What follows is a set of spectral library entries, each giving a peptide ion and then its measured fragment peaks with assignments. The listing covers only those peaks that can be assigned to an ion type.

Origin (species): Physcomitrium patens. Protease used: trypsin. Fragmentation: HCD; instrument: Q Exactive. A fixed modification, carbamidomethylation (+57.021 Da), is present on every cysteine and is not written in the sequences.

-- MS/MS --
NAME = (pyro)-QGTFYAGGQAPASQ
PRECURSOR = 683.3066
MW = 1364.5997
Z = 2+
mass  height  ion
120.081  999  immonium F
402.199  902  y4
417.175  596  b4
234.108  403  y2
389.180  325  a4
136.076  299  immonium Y
147.076  285  y1
130.050  260  y1-NH3
580.242  236  b5
305.140  197  y3
473.236  197  y5
169.097  183  int. AP
217.081  124  y2-NH3
How sure: almost certain